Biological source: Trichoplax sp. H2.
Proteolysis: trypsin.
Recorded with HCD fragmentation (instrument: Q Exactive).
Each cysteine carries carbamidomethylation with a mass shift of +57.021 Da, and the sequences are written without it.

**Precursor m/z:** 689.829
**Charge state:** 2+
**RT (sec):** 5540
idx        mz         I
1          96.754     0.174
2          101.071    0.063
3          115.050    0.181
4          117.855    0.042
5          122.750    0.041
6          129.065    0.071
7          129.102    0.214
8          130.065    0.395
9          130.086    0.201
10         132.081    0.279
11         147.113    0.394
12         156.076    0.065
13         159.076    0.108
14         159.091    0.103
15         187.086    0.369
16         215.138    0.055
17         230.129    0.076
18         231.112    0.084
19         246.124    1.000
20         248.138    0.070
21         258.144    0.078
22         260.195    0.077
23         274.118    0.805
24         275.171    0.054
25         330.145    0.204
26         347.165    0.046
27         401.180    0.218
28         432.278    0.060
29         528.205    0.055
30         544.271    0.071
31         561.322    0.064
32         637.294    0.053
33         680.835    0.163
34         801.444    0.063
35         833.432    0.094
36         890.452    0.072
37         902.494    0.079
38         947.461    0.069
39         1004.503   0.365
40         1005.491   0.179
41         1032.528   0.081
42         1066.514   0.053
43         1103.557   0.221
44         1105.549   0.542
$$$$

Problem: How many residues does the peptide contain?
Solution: It has 13 residues.

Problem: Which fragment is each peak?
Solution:
129.102  y1-18
130.086  y1-17
147.113  y1
159.076  internal-TG
159.091  Imm-W
215.138  internal-TI
246.124  a2
260.195  y2
274.118  b2
347.165  a3
432.278  y4
544.271  y11-18(2+)
561.322  y5
680.835  precursor-18(2+)
833.432  y8
947.461  y9
1004.503  y10
1105.549  y11

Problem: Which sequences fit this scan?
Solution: SWTGNSNAEATIK (probable)

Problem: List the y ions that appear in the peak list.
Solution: y1, y2, y4, y5, y8, y9, y10 and y11.

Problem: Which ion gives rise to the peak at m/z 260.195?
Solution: m/z 260.195 is identified as y2, representing the last 2 residues (IK), charge 1+.

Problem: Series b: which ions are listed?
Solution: b2.